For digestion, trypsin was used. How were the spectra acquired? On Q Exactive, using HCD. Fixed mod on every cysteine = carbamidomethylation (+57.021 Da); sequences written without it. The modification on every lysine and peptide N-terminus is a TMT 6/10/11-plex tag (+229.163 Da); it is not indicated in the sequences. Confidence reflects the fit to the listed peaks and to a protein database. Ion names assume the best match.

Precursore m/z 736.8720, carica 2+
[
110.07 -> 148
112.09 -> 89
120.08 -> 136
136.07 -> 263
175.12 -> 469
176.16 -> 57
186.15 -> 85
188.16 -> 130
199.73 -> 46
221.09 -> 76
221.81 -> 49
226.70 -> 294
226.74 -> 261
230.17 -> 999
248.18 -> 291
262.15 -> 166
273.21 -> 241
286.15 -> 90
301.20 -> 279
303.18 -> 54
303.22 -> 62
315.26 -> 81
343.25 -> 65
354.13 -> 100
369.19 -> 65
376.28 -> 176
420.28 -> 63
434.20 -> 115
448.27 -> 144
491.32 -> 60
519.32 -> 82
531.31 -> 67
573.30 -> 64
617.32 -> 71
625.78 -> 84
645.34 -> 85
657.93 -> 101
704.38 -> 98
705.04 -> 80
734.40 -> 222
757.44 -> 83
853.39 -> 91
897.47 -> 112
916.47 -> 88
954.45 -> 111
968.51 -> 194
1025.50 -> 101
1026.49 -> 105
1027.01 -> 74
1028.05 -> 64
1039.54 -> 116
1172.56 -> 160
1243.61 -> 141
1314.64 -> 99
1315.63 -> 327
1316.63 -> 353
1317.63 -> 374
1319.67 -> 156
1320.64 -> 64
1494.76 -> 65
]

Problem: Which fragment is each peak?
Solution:
- 112.09: imm R-NH3
- 120.08: imm F
- 136.07: imm Y
- 175.12: y1
- 230.17: whole tag
- 273.21: a1
- 286.15: y2-NH3
- 301.20: b1
- 303.18: y2
- 420.28: a2
- 448.27: b2
- 491.32: a3
- 519.32: b3
- 734.40: b6
- 853.39: y8
- 897.47: b7
- 954.45: y9
- 968.51: b8
- 1025.50: y10
- 1026.49: y10+i
- 1039.54: b9
- 1172.56: y11

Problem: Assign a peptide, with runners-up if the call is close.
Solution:
  AFATGGYAAMQR - probable